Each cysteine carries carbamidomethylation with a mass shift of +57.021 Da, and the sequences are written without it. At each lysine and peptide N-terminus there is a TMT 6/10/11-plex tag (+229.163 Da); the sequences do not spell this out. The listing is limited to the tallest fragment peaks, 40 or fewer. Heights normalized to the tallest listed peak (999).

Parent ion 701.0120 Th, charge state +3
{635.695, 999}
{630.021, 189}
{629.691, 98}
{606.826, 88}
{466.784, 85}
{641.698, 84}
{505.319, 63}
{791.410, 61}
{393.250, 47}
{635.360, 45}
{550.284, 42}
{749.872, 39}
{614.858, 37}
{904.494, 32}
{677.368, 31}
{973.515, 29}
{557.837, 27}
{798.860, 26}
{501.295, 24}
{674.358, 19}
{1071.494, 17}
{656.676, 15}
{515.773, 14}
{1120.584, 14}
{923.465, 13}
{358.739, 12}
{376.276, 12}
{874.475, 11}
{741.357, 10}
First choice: EKS(+79.97)FS(+79.97)INGDEK
ID confidence: 99%
PTMs: phosphorylation on S3 and phosphorylation on S5
Formula: C77[13C]12H146N17[15N]3O33P2
Theoretical neutral mass: 2100.0150 Da
Error: -0.4 ppm
Intensity explained: 28%
Protein match: Rhomboid-like protease (PF3D7_0506900, Q8I433)
Location: 145-155
Observed mass: 2100.014 Da
Residues whose order the peaks leave open: E1-K2, S3-F4, G8-D9
Peak labels: 376.276 = y1 +K, 505.319 = y2 +E, 677.368 = y4 +GD, 791.410 = y5 +N, 904.494 = y6 +I, 1071.494 = y7 +S(+79.97), 358.739 = b2++ +EK, 515.773 = b4++ +S(+79.97)F, 798.860 = b9++, 973.515 = y7-H3PO4, 1120.584 = y8-H3PO4, 393.250 = b3-H3PO4++, 466.784 = b4-H3PO4++, 550.284 = b5-H3PO4++, 606.826 = b6-H3PO4++, 749.872 = b9-H3PO4++

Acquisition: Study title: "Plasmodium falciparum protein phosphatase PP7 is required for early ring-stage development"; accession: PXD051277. Sample organism: Plasmodium falciparum 3D7. Experimental condition: strain: 3D7 DiCre PP7-HA:loxP; material: schizonts (saponin-lysed parasite pellet); medium: RPMI 1640 with Albumax II in human erythrocytes; extract: SMOAC phosphopeptide enrichment, basic reversed-phase fractionation; tmt channels: vehicle (DMSO) vs rapamycin-induced PP7 disruption, 5 each; fraction: fraction 4. For digestion, trypsin was used. MS2 spectra: CID, acquired on Orbitrap Eclipse.